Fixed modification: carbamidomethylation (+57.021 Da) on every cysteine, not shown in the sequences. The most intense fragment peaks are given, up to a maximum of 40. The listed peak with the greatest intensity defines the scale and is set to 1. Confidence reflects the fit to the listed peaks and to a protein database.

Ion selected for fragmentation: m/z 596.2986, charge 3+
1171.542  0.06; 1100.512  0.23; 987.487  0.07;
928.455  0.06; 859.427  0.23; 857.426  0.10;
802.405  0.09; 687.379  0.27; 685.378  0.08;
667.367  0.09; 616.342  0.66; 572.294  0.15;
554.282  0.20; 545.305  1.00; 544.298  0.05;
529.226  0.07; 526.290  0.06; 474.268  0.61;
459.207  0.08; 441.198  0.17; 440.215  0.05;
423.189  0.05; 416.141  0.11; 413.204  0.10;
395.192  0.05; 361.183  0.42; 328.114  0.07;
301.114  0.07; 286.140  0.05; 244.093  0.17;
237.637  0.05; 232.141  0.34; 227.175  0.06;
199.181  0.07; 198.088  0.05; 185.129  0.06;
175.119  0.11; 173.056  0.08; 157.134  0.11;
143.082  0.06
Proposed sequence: EN(+0.98)TIIIDGAGDAAAIEGR, 75%; else none of these, 25%
Neutral mass: 1785.874 Da
Peak assignments: y5 = 545.305, y6 = 616.342, y4 = 474.268, y3 = 361.183, y2 = 232.141, y7 = 687.379, b11 = 1100.512, y9 = 859.427, b5-18 = 554.282, int. DGA = 244.093, b4-18 = 441.198, b5 = 572.294, y1 = 175.119, int. AI-28 = 157.134, b8 = 857.426, y8 = 802.405, b6-18 = 667.367, b6 = 685.378, int. DG = 173.056, b4 = 459.207, y11 = 987.487, int. II-28 = 199.181, b3-18 = 328.114, int. DGAG = 301.114, int. II = 227.175, int. AI = 185.129, b9 = 928.455, int. AA = 143.082, b12 = 1171.542, a5 = 544.298, int. IDG = 286.140, y4(2+) = 237.637

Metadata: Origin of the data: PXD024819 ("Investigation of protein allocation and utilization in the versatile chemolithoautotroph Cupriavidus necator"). Material from Cupriavidus necator H16 was analysed. Experimental condition: strain: H16 (DSM 428); genome: GCA_000009285.2; material: whole cells; setting: chemostat steady state; medium: minimal medium, ammonium limitation (fructose carbon source); dilution rate: 0.25 per hour. The peptides come from proteins digested with trypsin. Mass spectrometer Q Exactive HF, fragmentation HCD.